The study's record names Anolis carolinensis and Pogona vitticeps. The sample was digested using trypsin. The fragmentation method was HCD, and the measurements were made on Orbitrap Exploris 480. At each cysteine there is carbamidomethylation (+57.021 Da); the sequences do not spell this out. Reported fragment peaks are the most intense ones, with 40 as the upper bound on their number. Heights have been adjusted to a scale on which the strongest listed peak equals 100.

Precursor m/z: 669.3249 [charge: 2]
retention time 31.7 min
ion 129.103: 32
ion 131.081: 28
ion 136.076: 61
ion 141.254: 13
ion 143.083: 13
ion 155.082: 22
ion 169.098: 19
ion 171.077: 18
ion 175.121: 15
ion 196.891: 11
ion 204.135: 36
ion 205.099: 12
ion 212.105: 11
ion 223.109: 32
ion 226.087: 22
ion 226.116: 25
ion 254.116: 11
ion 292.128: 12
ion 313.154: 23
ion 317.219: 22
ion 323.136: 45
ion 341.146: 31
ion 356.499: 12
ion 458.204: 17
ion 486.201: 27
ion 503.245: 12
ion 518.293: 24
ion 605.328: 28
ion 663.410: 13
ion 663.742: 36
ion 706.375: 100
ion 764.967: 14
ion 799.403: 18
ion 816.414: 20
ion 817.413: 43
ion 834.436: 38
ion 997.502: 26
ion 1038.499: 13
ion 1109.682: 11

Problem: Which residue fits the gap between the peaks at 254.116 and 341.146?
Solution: gap=87.030; residue=serine (S); residue mass=87.032

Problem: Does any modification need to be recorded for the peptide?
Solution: Yes, the peptide bears cyclisation to pyroglutamate on the N-terminus.

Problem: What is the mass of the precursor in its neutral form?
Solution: With 1.00728 as the proton mass, (m/z − 1.00728) × 2 = 1336.635 Da.

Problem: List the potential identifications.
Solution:
  (pyro)-QAASYQTSSNLGK [0.99]

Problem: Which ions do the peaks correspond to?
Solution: 204.14 (y2); 317.22 (y3); 518.29 (y5); 605.33 (y6); 706.38 (y7); 834.44 (y8); 997.50 (y9); 254.12 (b3); 341.15 (b4); 129.10 (y1-H2O); 816.41 (y8-H2O); 817.41 (y8-NH3); 323.14 (b4-H2O); 486.20 (b5-H2O); 155.08 (a2); 226.12 (a3); 313.15 (a4); 143.08 (AA internal); 292.13 (YQ internal); 136.08 (immonium Y)

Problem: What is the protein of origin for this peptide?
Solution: Myomesin-2 (MYOM2, A0A6J0SPQ0, Pogona vitticeps), residues 41 to 53.

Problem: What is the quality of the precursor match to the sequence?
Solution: Theoretical m/z 669.3202; mass error +7.0 ppm.

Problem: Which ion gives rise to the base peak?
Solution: It is y7 at m/z 706.375: the last 7 residues (TSSNLGK), charge 1+.